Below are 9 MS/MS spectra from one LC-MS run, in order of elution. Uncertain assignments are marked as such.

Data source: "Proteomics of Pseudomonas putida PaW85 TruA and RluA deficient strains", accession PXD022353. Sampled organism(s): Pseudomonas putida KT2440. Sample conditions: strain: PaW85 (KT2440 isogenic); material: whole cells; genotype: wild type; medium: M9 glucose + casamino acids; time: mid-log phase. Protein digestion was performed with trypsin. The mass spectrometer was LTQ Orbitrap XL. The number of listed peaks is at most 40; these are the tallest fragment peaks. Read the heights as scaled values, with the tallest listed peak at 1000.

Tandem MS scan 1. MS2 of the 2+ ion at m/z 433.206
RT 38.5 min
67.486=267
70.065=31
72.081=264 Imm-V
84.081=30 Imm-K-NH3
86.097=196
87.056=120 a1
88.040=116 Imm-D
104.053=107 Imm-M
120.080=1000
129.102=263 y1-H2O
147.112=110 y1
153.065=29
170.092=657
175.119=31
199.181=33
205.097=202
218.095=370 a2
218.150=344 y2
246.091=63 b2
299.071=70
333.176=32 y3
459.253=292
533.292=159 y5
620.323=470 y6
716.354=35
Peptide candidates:
  NMSVTDAK	99%
Calculated monoisotopic mass: 864.4011 Da
Explained intensity: 46%
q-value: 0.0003
Source protein: DUF4197 domain-containing protein (PP_1518, Q88MQ2)
Position in protein: 117-124

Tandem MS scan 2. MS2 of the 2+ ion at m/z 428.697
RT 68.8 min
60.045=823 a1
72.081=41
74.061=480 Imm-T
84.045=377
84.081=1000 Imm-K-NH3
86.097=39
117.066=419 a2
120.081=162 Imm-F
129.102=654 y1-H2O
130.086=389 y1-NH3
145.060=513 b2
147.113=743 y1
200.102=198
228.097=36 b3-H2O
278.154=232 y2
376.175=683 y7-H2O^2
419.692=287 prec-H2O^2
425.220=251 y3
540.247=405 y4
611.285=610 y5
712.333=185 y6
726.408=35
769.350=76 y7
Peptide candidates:
  SGTADFMK	99%
Calculated monoisotopic mass: 855.3797 Da
Explained intensity: 92%
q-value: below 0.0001
Source protein: Chaperone protein HtpG (htpG, Q88FB9)
Position in protein: 103-110

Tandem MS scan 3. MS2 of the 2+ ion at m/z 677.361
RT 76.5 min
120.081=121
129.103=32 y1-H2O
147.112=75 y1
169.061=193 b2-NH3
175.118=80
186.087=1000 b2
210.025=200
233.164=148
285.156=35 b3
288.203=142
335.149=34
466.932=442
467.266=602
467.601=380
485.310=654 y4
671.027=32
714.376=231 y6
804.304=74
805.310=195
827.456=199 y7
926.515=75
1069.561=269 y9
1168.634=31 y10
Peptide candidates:
  GQVNQLNDPQLK	99%
Calculated monoisotopic mass: 1352.7048 Da
Explained intensity: 52%
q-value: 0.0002
Source protein: Putative beta-barrel assembly-enhancing protease (PP_1232, Q88NH7)
Position in protein: 53-64

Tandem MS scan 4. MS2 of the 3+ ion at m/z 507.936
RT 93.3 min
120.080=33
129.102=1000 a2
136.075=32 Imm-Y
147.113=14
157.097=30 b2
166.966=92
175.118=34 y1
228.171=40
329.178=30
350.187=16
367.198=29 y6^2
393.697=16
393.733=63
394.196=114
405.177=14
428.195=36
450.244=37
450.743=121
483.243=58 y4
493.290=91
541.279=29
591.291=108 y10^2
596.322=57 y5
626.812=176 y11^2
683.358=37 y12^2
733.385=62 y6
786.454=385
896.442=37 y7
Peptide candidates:
  GVIAGEVYHLGNHR	99%
Calculated monoisotopic mass: 1520.7848 Da
Explained intensity: 59%
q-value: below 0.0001
Source protein: P-type Zn(2+) transporter (cadA-III, Q88CP1)
Position in protein: 519-532

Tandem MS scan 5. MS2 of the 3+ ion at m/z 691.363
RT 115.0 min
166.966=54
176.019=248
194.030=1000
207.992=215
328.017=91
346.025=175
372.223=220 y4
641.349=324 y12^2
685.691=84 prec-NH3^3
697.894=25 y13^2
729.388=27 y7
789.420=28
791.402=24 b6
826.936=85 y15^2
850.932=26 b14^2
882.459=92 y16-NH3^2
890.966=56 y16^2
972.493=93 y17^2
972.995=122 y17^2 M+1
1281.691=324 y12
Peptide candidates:
  KYQEELPGLERPPYPGAK	90%
Calculated monoisotopic mass: 2071.0738 Da
Explained intensity: 45%
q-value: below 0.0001
Source protein: Probable Fe(2+)-trafficking protein (PP_0285, Q88R49)
Position in protein: 9-26

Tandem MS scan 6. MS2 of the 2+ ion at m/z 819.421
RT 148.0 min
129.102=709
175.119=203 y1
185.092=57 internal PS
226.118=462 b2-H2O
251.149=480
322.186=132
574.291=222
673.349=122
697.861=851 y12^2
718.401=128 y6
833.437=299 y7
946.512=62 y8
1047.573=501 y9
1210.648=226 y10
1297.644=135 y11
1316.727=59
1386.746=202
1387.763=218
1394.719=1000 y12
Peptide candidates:
  DKPSYTIDTLESIR	40%
  DKPSYTLDTLESIR	40%
  DKPSYTIDTLESLR	15%
The I/L forms fit the peaks equally well.

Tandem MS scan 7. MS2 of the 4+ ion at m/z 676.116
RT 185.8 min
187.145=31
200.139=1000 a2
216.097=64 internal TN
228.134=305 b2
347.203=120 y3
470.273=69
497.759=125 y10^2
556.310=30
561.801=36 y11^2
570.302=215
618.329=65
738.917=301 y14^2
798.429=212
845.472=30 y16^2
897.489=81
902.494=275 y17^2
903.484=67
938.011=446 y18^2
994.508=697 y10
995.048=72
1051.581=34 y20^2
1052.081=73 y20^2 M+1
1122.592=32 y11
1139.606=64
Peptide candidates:
  NLGDVTNLANNVLQLKPHAAGVDTAR	90%
Calculated monoisotopic mass: 2700.4307 Da
Explained intensity: 80%
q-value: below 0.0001
Source protein: VacJ lipoprotein (vacJ, Q88KX6)
Position in protein: 82-107

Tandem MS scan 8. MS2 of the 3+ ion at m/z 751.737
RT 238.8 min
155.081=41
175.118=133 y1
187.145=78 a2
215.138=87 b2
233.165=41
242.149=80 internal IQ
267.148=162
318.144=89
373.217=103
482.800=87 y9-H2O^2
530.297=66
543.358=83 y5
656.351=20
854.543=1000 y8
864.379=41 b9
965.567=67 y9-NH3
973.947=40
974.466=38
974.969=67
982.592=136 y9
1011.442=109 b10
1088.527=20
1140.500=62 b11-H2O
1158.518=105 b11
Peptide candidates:
  LTGADYDAGFFIQPTILVGVR	90%
Calculated monoisotopic mass: 2252.1841 Da
Explained intensity: 75%
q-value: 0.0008
Source protein: Aldehyde dehydrogenase (aldA, Q88K06)
Position in protein: 370-390

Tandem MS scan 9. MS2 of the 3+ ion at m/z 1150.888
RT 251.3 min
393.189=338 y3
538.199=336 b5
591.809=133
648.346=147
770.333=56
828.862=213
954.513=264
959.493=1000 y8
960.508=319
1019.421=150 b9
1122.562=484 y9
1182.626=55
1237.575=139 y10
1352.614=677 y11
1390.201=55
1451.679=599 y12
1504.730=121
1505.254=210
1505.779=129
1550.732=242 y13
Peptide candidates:
  MDGAYPQQQPLDGSSVLLVVDDYPENLISMR	90%
Calculated monoisotopic mass: 3449.6483 Da
Explained intensity: 70%
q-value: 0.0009
Source protein: Diguanylate cyclase (PP_4959, Q88D68)
Position in protein: 1-31